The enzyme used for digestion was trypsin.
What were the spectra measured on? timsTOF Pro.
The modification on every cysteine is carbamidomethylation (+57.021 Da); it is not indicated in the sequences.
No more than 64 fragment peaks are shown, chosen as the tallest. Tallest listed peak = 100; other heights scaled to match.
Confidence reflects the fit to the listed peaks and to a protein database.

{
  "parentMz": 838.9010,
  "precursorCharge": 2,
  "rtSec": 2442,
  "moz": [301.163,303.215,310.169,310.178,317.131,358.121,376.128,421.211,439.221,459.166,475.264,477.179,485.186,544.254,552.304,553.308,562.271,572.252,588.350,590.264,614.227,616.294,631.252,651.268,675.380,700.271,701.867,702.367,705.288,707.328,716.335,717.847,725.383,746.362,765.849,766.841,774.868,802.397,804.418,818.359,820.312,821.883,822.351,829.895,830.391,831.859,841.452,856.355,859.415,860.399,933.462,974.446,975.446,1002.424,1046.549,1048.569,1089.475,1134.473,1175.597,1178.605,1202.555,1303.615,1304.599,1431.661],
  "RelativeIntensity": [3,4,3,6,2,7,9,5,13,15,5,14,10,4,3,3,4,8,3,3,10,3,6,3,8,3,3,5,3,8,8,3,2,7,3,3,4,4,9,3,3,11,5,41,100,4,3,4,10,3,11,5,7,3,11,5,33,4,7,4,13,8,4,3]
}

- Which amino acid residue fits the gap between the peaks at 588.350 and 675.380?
  For a gap of 87.030, the match is serine (S), with residue mass 87.032.

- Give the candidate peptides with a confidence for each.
  QGGMQELEESLGDRK
Conf.: firm

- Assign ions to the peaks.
  303.215 → y2
475.264 → y4
588.350 → y5
675.380 → y6
804.418 → y7
933.462 → y8
1046.549 → y9
1175.597 → y10
717.847 → y12^2
746.362 → y13^2
774.868 → y14^2
631.252 → b6
1002.424 → b9
765.849 → b14^2
485.186 → b5-17
614.227 → b6-17
856.355 → b8-17
829.895 → precursor-18^2
830.391 → precursor-17^2
317.131 → internal-GMQ

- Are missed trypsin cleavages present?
  missed=1; after R14.

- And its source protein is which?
  Uncharacterized protein (EDS130_LOCUS8892, A0A813YE61, Adineta ricciae), residues 205 to 219 (shared; other genes: 1).

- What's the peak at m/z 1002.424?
  m/z 1002.424, ion b9, the first 9 residues (QGGMQELEE), charge 1+.

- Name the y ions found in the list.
  y2, y4, y5, y6, y7, y8, y9, y10, y12, y13 and y14.